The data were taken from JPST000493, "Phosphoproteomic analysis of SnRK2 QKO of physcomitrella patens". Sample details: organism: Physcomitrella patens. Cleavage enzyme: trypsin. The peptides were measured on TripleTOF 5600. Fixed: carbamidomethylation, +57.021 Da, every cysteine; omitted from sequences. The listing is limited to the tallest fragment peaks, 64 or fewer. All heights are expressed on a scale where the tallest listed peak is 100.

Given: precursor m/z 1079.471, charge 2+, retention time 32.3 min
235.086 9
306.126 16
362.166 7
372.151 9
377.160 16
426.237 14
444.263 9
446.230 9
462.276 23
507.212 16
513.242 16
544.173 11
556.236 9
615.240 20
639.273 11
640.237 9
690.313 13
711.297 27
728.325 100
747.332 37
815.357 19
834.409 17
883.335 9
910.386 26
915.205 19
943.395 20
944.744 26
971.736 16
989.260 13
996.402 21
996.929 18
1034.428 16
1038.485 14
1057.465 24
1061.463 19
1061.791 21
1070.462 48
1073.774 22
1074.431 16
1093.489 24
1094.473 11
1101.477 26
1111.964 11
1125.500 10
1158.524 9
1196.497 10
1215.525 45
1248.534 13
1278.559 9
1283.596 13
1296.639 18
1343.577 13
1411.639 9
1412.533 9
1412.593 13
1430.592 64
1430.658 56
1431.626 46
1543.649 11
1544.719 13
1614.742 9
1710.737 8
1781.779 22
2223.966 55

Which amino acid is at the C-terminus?
That is glutamate (E).

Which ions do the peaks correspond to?
306.126 y3+ | 372.151 internal DANA | 377.160 y4+ | 615.240 b7+ | 690.313 y8+ | 711.297 b8-NH3+ | 728.325 b8+ | 747.332 y9+ | 815.357 b9+ | 910.386 y10+ | 943.395 b10+ | 1057.465 y11+ | 1070.462 prec-H2O++ | 1101.477 b12+ | 1158.524 y12+ | 1215.525 y13+ | 1248.534 b13+ | 1343.577 y14+ | 1411.639 b14+ | 1412.593 y15-H2O+ | 1430.592 y15+ | 1614.742 y17+ | 1710.737 b18+ | 1781.779 b19+

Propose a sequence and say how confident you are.
1. GDANADAISQGTFYGGGQAAASE	0.99

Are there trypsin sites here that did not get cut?
Zero.

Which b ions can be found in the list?
b7, b8, b9, b10, b12, b13, b14, b18 and b19.

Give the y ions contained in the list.
y3, y4, y8, y9, y10, y11, y12, y13, y14, y15 and y17.